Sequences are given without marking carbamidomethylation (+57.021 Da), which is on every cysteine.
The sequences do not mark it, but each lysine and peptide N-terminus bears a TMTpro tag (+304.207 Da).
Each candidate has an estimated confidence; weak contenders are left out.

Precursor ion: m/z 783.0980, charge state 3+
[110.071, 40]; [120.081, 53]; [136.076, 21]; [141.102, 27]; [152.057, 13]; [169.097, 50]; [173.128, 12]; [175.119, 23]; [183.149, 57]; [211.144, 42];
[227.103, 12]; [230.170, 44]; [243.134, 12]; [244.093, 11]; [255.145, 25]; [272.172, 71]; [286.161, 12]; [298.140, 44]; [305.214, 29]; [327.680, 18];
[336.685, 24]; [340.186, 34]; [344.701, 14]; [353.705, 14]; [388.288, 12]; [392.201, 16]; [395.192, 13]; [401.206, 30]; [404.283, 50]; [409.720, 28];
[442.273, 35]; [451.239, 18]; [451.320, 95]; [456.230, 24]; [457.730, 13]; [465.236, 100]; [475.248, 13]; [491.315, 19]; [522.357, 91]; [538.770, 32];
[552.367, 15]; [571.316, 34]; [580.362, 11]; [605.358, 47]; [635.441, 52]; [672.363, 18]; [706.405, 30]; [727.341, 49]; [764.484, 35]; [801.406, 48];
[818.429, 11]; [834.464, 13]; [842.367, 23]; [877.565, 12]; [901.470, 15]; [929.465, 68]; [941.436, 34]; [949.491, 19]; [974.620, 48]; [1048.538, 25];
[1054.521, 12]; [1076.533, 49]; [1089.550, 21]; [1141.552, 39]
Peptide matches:
1. HETEQFPAEPLELAK (0.99)
Elemental formula: C94[13C]14H169N21[15N]4O32; Error: +0.2 ppm; Explained intensity: 64%; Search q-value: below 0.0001; Stretches of unproven order: P7-E9
Fragment matches: 451.32 (y1) | 522.36 (y2) | 635.44 (y3) | 764.48 (y4) | 877.57 (y5) | 974.62 (y6) | 442.27 (b1) | 571.32 (b2) | 286.16 (b2++) | 672.36 (b3) | 336.69 (b3++) | 801.41 (b4) | 401.21 (b4++) | 929.47 (b5) | 465.24 (b5++) | 1076.53 (b6) | 538.77 (b6++) | 327.68 (b3-H2O++) | 392.20 (b4-H2O++) | 456.23 (b5-H2O++) | 901.47 (a5) | 1048.54 (a6) | 141.10 (int. PA-CO) | 169.10 (int. PA) | 183.15 (int. PL-CO) | 211.14 (int. PL) | 227.10 (int. EP) | 243.13 (int. LE) | 298.14 (int. PAE) | 340.19 (int. EPL) | 395.19 (int. PAEP) | 110.07 (imm. H) | 120.08 (imm. F) | 305.21 (cleaved tag)
Looks chimeric with: VSNTQDASVSIVDYYEPR [z=3] - 175.12 (y1) | 272.17 (y2) | 491.32 (b2) | 605.36 (b3) | 706.41 (b4) | 727.34 (y5) | 834.46 (b5) | 842.37 (y6) | 941.44 (y7) | 949.49 (b6) | 1054.52 (y8) | 1141.55 (y9)

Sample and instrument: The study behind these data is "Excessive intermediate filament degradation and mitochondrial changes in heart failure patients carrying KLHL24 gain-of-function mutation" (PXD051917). Taxonomy: Homo sapiens. Digestion protease: trypsin. The instrument was Orbitrap Exploris 480, and the fragmentation method was HCD.